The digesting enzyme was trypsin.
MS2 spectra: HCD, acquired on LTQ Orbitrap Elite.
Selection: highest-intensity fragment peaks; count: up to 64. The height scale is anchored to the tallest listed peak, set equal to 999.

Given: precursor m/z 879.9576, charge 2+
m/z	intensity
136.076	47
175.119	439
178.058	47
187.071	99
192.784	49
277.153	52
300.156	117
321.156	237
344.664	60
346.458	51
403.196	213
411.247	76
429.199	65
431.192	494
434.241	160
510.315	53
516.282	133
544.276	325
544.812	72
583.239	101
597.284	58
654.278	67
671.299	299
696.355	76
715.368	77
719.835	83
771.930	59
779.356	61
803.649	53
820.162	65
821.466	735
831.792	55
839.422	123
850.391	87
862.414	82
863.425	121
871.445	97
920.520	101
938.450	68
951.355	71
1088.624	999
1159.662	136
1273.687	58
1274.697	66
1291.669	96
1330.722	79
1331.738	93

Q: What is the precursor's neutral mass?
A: With 1.00728 as the proton mass, (m/z − 1.00728) × 2 = 1757.901 Da.

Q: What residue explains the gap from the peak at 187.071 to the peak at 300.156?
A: For a gap of 113.085, the match is leucine or isoleucine (L/I), with residue mass 113.084.

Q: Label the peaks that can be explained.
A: 175.119 (y1 +R); 411.247 (y3 +VH); 510.315 (y4 +V); 821.466 (y7 +PVD); 920.520 (y8 +V); 1088.624 (y10 +PA); 544.812 (y10^2+); 1159.662 (y11 +A); 1273.687 (y12 +N); 1330.722 (y13 +G); 187.071 (b2 +DA); 300.156 (b3 +L); 429.199 (b4 +E); 671.299 (b7 +GNA); 938.450 (b10 +PAV); 583.239 (b6-NH3); 654.278 (b7-NH3); 871.445 (prec-NH3^2+); 1274.697 (y12 iso1)

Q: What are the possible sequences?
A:
  DALEGNAPAVPVDVVHR (99%)

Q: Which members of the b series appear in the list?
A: b2, b3, b4, b7 and b10.